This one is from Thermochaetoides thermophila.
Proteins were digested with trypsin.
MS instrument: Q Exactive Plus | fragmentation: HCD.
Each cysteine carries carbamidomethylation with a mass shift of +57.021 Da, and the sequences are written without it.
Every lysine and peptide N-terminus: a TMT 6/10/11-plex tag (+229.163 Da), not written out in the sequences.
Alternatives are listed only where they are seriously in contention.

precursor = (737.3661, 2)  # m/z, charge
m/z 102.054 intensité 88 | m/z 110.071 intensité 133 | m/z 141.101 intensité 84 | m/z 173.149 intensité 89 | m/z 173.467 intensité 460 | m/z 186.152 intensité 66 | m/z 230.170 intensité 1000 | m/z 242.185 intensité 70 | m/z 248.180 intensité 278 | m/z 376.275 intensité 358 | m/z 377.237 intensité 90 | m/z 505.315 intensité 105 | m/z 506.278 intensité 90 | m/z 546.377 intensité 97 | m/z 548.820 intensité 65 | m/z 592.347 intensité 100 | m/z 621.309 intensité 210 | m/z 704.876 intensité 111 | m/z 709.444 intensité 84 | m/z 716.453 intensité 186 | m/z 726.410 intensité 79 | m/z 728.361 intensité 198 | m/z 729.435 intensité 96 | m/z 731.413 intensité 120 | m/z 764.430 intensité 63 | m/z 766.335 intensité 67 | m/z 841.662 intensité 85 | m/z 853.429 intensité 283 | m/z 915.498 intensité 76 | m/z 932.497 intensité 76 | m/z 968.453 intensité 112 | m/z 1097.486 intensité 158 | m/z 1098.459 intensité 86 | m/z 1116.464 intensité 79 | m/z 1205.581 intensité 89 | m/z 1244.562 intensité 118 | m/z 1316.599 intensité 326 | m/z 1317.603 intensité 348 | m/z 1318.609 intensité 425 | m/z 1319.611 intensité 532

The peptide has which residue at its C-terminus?
Lysine, K.

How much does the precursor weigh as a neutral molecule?
The calculation (m/z − 1.00728) × 2 returns 1472.718 Da.

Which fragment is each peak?
376.275 (y1 +K) | 505.315 (y2 +E) | 592.347 (y3 +S) | 853.429 (y5 +CT) | 968.453 (y6 +D) | 1097.486 (y7 +E) | 377.237 (b1 +F) | 506.278 (b2 +E) | 621.309 (b3 +D) | 1098.459 (b7) | 728.361 (parent-18^2+) | 102.054 (imm. E) | 230.170 (whole tag)

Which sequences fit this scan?
* FEDCTSEK: confident

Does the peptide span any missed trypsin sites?
Zero missed sites.

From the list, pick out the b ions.
b1, b2, b3 and b7.